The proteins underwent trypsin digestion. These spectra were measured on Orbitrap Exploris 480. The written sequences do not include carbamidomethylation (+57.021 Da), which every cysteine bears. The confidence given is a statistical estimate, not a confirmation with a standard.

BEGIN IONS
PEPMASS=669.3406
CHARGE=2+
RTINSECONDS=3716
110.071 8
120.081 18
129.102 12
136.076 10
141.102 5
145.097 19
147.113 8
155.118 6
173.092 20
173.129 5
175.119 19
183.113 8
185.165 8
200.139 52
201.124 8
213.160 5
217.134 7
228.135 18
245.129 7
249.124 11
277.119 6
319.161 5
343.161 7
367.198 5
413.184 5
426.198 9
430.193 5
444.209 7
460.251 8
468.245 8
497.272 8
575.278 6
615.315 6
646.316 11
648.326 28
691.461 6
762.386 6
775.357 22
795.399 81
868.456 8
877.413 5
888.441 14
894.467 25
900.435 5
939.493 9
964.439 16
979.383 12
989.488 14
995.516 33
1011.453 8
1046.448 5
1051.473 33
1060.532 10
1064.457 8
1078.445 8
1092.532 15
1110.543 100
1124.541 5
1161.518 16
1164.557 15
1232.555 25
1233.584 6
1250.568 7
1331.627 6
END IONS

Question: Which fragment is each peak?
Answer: y1 +R 175.12, y6 648.33, y7 +F 795.40, y8 +V 894.47, y9 +T 995.52, y10 +D 1110.54, b2 +NI 228.14, b3 +D 343.16, b4 +T 444.21, y10-H2O 1092.53, b4-H2O 426.20, a2 200.14, TV-CO internal 173.13, TV-H2O internal 183.11, TV internal 201.12, F immonium 120.08

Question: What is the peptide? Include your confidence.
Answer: {"NIDTVFGSTLDR": "99%"}

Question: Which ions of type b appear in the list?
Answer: b2, b3 and b4.